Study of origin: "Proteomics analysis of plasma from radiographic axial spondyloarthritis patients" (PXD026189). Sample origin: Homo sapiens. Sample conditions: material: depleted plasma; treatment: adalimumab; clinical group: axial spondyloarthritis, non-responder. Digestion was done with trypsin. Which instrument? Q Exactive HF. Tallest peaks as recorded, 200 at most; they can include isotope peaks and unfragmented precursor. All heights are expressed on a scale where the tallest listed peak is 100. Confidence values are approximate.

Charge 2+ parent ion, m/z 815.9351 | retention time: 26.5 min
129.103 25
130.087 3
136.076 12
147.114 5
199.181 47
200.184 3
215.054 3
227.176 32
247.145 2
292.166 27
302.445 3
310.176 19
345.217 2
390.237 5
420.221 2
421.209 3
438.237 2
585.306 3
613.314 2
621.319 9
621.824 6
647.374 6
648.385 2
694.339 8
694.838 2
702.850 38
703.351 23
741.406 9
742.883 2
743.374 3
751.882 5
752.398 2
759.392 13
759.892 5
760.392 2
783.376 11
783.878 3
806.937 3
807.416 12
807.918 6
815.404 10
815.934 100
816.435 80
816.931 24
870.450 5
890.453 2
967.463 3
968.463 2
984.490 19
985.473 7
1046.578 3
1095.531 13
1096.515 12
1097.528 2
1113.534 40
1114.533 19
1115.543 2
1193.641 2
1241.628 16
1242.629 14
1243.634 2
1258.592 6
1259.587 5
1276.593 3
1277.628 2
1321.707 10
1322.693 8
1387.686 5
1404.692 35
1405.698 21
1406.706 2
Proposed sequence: IIYKENERFQYK
Reliability: 99%
Modifications: none
Elemental formula: C76H115N19O21
Share of listed intensity explained: 90%
Source protein: Complement factor H (CFH, P08603)
Observed mass: 1629.856 Da
Order not shown by the fragments: none
Peak assignments: 815.934 precursor++ | 816.435 precursor++ iso1 | 199.181 a2 | 1113.534 y8 | 702.850 y10++ | 1404.692 y10 | 227.176 b2 | 292.166 y2-H2O | 129.103 y1-H2O | 816.931 precursor++ iso2 | 703.351 y10++ iso1 | 1405.698 y10 iso1 | 310.176 y2 | 984.490 y7 | 1114.533 y8 iso1 | 1241.628 y9 | 1242.629 y9 iso1 | 1095.531 y8-H2O | 759.392 y11++ | 1096.515 y8-NH3 | 807.416 precursor-NH3++ | 136.076 Imm-Y | 1321.707 b10 | 621.319 y9++ | 741.406 y5 | 694.339 y10-NH3++ | 807.918 precursor-NH3++ iso1 | 647.374 b5 | 621.824 y9++ iso1 | 390.237 b3 | 759.892 y11++ iso1 | 870.450 y6 | 147.114 y1 | 967.463 y7-NH3 | 585.306 y4 | 200.184 a2 iso1 | 130.087 y1-NH3 | 806.937 precursor-H2O++ | 421.209 y3-NH3 | 890.453 b7 | 1193.641 b9 | 1406.706 y10 iso2 | 694.838 y10-NH3++ iso1 | 1115.543 y8 iso2 | 438.237 y3 | 1097.528 y8-NH3 iso1 | 1243.634 y9 iso2 | 968.463 y7-NH3 iso1 | 742.883 b11++ | 760.392 y11++ iso2